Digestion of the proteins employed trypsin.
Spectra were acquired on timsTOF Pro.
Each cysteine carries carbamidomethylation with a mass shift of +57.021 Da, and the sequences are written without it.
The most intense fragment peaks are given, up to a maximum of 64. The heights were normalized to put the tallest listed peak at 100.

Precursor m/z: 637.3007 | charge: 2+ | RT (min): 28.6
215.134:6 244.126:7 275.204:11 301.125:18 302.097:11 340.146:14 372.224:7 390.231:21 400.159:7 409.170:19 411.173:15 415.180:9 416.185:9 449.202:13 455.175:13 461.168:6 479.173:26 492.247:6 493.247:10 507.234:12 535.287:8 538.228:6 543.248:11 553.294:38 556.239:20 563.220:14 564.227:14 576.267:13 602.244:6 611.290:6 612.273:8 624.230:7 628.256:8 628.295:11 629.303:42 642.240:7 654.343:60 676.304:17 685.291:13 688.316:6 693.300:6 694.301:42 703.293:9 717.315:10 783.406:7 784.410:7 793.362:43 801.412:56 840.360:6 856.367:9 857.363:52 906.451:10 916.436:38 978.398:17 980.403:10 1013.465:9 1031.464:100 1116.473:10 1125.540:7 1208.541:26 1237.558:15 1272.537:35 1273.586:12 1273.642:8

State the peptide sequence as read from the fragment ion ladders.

The precursor m/z of 637.3007 at charge 2+ translates to a neutral mass of 1272.587 Da.

y ladder (C-terminus first), start = water + proton (19.018):
y2 275.204: +256.186 = perhaps K + K
y3 390.231: +115.027 = D
y4 553.294: +163.063 = Y
y5 654.343: +101.049 = T
y6 801.412: +147.069 = F
y7 916.436: +115.024 = D
y8 1031.464: +115.028 = D
Last y -> MH+ (whole peptide): 242.13 = a gap, perhaps E + L/I, or K + N

These steps get as far as {242.13}DDFTYD{256.186}, leaving the gaps open.

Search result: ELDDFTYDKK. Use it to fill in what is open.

Gap 242.13 -> EL (242.127)
Gap 256.186 -> KK (256.190)
Calculated mass 1272.587 Da; observed 1272.587 Da.

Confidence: secure
Fragment annotation: 275.204: y2, 390.231: y3, 553.294: y4, 654.343: y5, 801.412: y6, 916.436: y7, 1031.464: y8, 372.224: y3-H2O, 535.287: y4-H2O, 783.406: y6-H2O, 1013.465: y8-H2O, 507.234: y8-H2O++, 340.146: b3-H2O, 455.175: b4-H2O, 602.244: b5-H2O, 703.293: b6-H2O, 215.134: a2, 628.295: prec-H2O++, 1273.586: prec, 479.173: internal-DDFT, 784.410: y6-H2O iso1
Another precursor seems to contribute: GDEIYHFDM(ox)K, 2+, precursor 635.77. Ions: 302.097: b3, 409.170: y3, 415.180: b4, 556.239: y4, 693.300: y5, 856.367: y6